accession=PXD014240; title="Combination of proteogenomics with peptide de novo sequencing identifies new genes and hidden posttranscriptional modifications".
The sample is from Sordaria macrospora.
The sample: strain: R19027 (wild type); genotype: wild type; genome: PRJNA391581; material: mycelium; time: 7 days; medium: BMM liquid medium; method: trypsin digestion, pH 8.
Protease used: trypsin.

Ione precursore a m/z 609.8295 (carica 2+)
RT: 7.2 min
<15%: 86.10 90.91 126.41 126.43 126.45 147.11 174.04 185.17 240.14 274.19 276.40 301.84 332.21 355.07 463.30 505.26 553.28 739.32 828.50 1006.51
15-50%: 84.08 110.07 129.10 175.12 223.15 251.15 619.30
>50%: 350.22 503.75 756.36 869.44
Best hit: LVHLHNC(+57.02)AVR
Posterior probability: 99%
Molecular formula: C52H87N19O13S | Calculated monoisotopic mass: 1217.6451 Da | Mass error: -0.6 ppm | Matched intensity: 84% | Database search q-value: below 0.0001 | Protein: Uncharacterized protein (SMACR_04894, A0A8S8ZH18) | Taxon: Sordaria macrospora | Measured neutral mass: 1217.644 Da | Order not fixed by the main ion series: C7-A8
Assigned peaks:
  86.10 immonium L/I
  110.07 immonium H
  175.12 y1
  185.17 a2
  223.15 HL-CO internal
  251.15 HL internal
  274.19 y2
  332.21 b3-H2O
  350.22 b3
  463.30 b4
  503.75 y8++
  505.26 y4
  553.28 y9++
  619.30 y5
  739.32 y6-NH3
  756.36 y6
  869.44 y7
  1006.51 y8